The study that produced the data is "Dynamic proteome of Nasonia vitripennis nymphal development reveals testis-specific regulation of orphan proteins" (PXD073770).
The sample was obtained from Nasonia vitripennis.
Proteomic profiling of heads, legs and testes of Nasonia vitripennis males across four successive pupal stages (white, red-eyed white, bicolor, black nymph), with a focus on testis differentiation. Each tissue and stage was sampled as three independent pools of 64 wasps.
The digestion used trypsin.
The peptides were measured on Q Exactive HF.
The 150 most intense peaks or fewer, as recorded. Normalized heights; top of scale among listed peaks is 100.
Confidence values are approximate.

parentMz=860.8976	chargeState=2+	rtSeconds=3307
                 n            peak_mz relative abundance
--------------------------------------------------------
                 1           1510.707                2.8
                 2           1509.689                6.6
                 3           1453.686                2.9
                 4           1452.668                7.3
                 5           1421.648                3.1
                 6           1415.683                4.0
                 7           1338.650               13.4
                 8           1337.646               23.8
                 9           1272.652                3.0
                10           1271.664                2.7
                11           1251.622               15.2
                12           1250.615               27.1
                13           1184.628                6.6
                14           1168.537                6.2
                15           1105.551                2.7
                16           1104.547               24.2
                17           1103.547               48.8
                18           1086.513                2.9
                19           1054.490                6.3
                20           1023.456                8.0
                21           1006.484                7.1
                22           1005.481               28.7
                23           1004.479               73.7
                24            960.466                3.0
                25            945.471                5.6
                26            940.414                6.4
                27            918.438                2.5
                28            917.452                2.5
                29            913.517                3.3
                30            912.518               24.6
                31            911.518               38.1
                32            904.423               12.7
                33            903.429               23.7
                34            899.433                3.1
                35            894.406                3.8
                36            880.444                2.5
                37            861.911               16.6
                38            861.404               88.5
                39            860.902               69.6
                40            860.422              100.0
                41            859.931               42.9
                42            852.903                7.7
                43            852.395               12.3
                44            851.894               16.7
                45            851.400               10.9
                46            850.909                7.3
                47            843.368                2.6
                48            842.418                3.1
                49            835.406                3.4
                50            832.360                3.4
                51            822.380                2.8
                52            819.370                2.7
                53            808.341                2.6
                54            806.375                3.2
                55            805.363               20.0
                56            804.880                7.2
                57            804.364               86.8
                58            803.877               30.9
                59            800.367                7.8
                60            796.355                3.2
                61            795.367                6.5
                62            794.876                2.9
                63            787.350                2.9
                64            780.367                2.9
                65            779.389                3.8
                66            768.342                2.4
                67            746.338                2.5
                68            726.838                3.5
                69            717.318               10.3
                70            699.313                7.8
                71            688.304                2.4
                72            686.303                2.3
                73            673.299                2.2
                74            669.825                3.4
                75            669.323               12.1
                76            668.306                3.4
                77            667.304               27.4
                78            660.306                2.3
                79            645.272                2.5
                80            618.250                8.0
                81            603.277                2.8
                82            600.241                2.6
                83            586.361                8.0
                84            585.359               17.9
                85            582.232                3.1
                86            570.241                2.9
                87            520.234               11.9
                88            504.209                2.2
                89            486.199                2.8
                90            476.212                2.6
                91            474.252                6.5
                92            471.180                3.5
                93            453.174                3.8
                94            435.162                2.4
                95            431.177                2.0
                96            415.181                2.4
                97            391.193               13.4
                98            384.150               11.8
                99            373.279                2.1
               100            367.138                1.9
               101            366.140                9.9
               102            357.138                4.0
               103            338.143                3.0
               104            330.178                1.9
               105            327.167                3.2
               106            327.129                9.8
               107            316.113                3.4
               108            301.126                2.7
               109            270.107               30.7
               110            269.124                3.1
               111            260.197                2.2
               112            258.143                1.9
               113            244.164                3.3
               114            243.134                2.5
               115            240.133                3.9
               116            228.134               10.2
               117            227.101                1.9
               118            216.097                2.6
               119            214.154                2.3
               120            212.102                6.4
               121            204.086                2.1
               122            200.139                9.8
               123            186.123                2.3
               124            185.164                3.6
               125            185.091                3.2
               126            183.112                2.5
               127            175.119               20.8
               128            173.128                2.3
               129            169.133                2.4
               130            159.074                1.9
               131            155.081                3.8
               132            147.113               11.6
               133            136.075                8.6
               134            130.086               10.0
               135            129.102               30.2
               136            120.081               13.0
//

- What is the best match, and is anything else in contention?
  1. GGPGDSFVTVHFESER 99%

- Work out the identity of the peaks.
  861.40 = prec++ 13C, 804.36 = y6, 1004.48 = y8, 860.90 = prec++, 1103.55 = y9, 803.88 = y14++, 270.11 = int. PGD, 1005.48 = y8 13C, 667.30 = y5, 1250.62 = y10, 1104.55 = y9 13C, 1337.65 = y11, 903.43 = y7, 175.12 = y1, 805.36 = y6 13C, 851.89 = prec-H2O++, 861.91 = prec++ 13C2, 1251.62 = y10 13C, 391.19 = y3, 1338.65 = y11 13C, 120.08 = Imm-F, 852.40 = prec-H2O++ 13C, 669.32 = y11++, 520.23 = y4, 384.15 = b5, 717.32 = b8, 366.14 = b5-H2O, 327.13 = int. GPGD, 618.25 = b7, 699.31 = b8-H2O, 852.90 = prec-H2O++ 13C2, 1452.67 = y12, 1006.48 = y8 13C2, 1509.69 = y13, 795.37 = y14-NH3++, 212.10 = b3, 1054.49 = b11, 357.14 = int. PGDS, 453.17 = b6-H2O, 155.08 = int. GP, 471.18 = b6, 726.84 = y12++, 668.31 = y5 13C, 669.83 = y11++ 13C, 899.43 = b10-H2O, 269.12 = b4, 1086.51 = y9-NH3, 794.88 = y14-H2O++, 603.28 = int. PGDSFV, 1105.55 = y9 13C2, 600.24 = b7-H2O, 746.34 = y13-H2O++, 504.21 = int. PGDSF

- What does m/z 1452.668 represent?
  m/z 1452.668 is labelled y12, which refers to the last 12 residues (DSFVTVHFESER), charge 1+.

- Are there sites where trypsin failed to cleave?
  Missed sites: 0.

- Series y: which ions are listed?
  y1, y3, y4, y5, y6, y7, y8, y9, y10, y11, y12, y13 and y14.